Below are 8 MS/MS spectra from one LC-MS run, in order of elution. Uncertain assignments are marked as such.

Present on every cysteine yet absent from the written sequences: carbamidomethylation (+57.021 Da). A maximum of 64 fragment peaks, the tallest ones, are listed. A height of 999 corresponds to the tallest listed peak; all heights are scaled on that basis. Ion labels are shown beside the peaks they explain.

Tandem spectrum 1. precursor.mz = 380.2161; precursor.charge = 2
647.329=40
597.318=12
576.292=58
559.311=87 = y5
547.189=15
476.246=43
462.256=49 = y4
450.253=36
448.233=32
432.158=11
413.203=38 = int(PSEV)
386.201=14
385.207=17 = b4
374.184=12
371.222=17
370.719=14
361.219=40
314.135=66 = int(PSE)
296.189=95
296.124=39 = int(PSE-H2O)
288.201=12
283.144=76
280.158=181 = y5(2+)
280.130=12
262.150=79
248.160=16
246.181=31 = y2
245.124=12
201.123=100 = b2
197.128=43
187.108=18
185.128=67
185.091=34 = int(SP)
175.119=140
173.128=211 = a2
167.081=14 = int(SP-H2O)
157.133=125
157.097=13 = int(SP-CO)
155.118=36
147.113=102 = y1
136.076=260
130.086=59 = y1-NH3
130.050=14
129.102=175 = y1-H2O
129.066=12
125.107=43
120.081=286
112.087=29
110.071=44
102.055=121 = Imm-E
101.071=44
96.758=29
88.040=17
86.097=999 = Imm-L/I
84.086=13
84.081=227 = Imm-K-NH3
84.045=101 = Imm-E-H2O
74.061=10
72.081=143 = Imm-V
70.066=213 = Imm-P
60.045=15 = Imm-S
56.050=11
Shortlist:
* LSPSEVK, probability 50%
Neutral mass: 758.418 Da

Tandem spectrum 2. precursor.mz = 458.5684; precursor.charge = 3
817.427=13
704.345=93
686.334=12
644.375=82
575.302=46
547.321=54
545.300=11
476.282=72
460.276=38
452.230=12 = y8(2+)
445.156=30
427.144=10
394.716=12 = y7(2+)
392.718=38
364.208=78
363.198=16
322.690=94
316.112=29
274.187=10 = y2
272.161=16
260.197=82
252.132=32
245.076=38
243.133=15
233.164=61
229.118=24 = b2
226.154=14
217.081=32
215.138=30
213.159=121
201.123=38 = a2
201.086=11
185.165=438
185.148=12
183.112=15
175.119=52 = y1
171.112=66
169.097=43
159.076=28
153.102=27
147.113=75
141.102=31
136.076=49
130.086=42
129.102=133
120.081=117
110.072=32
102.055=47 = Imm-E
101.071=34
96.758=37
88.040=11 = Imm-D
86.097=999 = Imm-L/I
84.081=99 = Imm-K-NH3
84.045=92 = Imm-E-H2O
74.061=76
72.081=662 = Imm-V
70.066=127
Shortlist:
* LDELDADKAEVR, probability 30%
Neutral mass: 1372.683 Da
Looks chimeric with: LGTPALTSR (2+), giving b2 at 171.112, b3 at 272.161, y3 at 363.198, y4 at 476.282, y5 at 547.321, y6 at 644.375

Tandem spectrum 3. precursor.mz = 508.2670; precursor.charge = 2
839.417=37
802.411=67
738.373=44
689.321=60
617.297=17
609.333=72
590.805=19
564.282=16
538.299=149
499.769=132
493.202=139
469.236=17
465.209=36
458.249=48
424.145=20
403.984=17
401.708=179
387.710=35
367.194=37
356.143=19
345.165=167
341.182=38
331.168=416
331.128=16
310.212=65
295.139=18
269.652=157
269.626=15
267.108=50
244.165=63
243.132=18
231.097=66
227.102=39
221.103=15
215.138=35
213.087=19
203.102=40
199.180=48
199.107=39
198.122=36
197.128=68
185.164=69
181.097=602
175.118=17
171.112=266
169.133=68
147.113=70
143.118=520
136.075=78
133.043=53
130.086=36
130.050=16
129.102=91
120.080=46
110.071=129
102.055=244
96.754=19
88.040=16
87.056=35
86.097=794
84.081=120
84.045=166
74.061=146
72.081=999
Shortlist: unknown
Neutral mass: 1014.519 Da

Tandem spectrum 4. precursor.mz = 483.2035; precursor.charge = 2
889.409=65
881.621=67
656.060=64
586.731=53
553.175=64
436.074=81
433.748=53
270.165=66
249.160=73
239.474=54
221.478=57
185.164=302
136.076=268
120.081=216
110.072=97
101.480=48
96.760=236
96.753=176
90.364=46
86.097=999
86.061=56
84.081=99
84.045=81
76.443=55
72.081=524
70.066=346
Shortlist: not identified
Neutral mass: 964.392 Da

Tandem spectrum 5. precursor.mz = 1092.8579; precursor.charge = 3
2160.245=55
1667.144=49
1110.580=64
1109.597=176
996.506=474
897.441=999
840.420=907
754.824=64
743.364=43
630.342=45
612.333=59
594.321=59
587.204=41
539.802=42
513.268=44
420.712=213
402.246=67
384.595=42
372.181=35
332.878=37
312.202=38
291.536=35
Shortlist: none found
Neutral mass: 3275.552 Da

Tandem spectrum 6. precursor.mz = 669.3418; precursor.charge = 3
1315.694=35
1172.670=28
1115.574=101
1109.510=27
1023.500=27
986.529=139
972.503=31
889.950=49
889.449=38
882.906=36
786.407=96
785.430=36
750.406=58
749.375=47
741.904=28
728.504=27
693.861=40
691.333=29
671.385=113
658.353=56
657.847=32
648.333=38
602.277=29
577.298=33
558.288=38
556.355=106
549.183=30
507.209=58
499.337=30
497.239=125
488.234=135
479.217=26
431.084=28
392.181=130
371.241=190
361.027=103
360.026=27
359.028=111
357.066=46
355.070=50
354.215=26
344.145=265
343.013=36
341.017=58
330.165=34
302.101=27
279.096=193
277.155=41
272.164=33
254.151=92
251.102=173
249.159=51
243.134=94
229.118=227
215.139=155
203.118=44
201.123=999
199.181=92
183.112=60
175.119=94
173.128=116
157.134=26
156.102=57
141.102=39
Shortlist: no peptide assigned
Neutral mass: 2005.004 Da

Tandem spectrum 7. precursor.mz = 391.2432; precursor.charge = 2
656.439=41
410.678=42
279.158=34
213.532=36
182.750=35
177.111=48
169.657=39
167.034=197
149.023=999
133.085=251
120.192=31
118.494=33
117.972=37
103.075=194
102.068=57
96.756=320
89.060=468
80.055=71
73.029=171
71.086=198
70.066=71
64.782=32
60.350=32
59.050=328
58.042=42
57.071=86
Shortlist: unassigned
Neutral mass: 780.472 Da

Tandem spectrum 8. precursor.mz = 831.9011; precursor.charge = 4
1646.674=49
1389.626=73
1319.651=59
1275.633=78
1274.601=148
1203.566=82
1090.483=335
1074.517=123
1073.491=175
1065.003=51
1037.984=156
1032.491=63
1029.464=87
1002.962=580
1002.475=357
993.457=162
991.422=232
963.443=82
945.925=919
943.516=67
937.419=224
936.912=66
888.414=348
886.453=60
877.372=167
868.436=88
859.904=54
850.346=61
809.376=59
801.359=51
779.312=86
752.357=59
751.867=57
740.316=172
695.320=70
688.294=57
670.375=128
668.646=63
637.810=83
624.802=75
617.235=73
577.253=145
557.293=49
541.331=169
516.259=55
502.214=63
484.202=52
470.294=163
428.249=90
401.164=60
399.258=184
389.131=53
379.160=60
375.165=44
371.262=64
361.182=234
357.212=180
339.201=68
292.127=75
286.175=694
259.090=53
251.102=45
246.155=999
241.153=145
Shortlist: not identified
Neutral mass: 3323.575 Da

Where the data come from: Derived from Trichoplax sp. H2. Sample details: material: whole animals. Peptides were produced with trypsin as the protease. Fragmentation by HCD; spectra measured on Q Exactive.